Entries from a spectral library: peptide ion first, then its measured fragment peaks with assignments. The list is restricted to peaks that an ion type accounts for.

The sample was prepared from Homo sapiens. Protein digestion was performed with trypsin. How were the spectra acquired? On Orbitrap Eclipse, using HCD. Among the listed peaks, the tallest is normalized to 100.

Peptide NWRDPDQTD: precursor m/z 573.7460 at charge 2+
134.044[18] [y1]
159.091[14] [immonium W]
185.092[6] [int(DP-CO)]
212.102[4] [int(QT-H2O)]
213.087[12] [int(DP)]
217.082[16] [y2-H2O]
230.113[4] [int(QT)]
235.093[66] [y2]
272.134[5] [int(RD)]
273.135[35] [a2]
283.116[4] [b2-H2O]
284.105[5] [b2-NH3]
301.131[10] [b2]
328.116[12] [int(DPD)]
341.146[7] [int(PDQ)]
345.142[11] [y3-H2O]
363.155[4] [y3]
384.161[11] [b6-NH3++]
392.674[9] [b6++]
448.190[15] [b7-NH3++]
456.705[13] [b7++]
457.225[20] [b3]
484.219[18] [int(RDPD)]
498.225[8] [b8-H2O++]
498.716[17] [b8-NH3++]
507.226[12] [b8++]
555.237[12] [b4-NH3]
564.745[11] [parent-H2O++]
565.239[13] [parent-NH3++]
652.284[3] [b5-NH3]
669.318[8] [b5]
766.325[5] [b6-H2O]
767.312[15] [b6-NH3]
784.339[100] [b6]
828.349[5] [y7-H2O]
829.340[8] [y7-NH3]
846.358[30] [y7]
884.400[8] [a7]
895.368[11] [b7-NH3]
912.395[73] [b7]
1032.445[4] [y8]
Assignment confidence: secure, 99%

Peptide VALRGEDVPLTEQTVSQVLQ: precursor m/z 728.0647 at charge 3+
130.049[36] [y1-NH3]
147.076[56] [y1]
173.128[3] [int(TV-CO)]
183.150[5] [int(PL-CO)]
185.164[4] [int(VL-CO)]
197.129[4] [int(VP)]
201.124[4] [int(TV)]
211.144[5] [int(PL)]
213.158[5] [int(VL)]
216.098[14] [int(SQ)]
243.135[7] [y2-NH3]
260.161[33] [y2]
315.167[16] [int(VSQ)]
359.155[5] [int(TEQ)]
420.733[3] [b8++]
428.248[6] [int(SQVL)]
441.233[4] [int(PLTE)]
469.261[9] [b9++]
567.326[4] [b11-H2O++]
569.295[8] [int(PLTEQ)]
631.844[4] [b12-H2O++]
632.339[4] [b12-NH3++]
670.340[6] [int(PLTEQT)]
741.391[65] [b7]
746.393[18] [b14-H2O++]
755.396[13] [b14++]
795.925[11] [b15-H2O++]
804.929[5] [b15++]
839.436[7] [b16-H2O++]
839.923[3] [b16-NH3++]
840.458[100] [b8]
848.441[5] [b16++]
848.937[6] [b16++ 13C]
903.485[6] [b17-H2O++]
903.971[7] [b17-NH3++]
912.474[5] [b17++]
952.998[6] [b18-H2O++]
962.011[14] [b18++]
1022.594[9] [a10]
1050.592[27] [b10]
1134.630[4] [b11-NH3]
1151.650[12] [b11]
1280.673[15] [b12]
1408.722[6] [b13]
1608.871[4] [b15]
Assignment confidence: secure, 99%